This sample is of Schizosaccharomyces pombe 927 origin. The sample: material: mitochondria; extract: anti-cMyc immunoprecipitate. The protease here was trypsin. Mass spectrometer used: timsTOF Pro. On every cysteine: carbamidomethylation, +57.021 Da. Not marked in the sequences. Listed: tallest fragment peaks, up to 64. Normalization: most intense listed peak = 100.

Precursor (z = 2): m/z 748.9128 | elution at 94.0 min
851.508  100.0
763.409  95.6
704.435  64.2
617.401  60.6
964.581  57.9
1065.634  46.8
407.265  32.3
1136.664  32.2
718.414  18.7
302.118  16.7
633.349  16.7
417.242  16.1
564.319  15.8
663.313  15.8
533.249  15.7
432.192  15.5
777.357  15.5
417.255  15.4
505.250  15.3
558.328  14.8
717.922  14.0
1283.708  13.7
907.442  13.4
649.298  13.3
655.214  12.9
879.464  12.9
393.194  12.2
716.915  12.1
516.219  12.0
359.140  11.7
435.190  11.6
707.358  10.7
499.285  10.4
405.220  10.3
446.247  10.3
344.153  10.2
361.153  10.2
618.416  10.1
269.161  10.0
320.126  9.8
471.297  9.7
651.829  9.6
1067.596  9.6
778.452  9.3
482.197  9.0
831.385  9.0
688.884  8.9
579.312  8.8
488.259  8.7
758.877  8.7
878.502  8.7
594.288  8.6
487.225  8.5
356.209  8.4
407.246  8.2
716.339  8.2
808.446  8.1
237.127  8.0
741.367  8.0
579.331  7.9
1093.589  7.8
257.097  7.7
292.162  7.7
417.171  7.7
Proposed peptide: NVM(+15.99)ATLFSPLFIK (high, 99%)
Formula: C71H113N15O18S
Monoisotopic mass: 1495.8109 Da
Error: +0.1 ppm
Intensity explained: 47%
Bond coverage: 8 of 12
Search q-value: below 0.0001
Species: Schizosaccharomyces pombe
Order not fixed by the main ion series: N1-V2, P9-L10, F11-K13
Assigned peaks:
m/z 851.51: y7
m/z 704.44: y6
m/z 617.40: y5
m/z 964.58: y8
m/z 1065.63: y9
m/z 407.27: y3
m/z 1136.66: y10
m/z 302.12: internal M(+15.99)AT-H2O
m/z 633.35: y11-H2O 2+
m/z 432.19: b4
m/z 417.26: y7-H2O 2+
m/z 1283.71: y11
m/z 716.92: p-CH4SO 2+
m/z 516.22: b5-NH3
m/z 361.15: b3
m/z 320.13: internal M(+15.99)AT
m/z 471.30: internal PLFI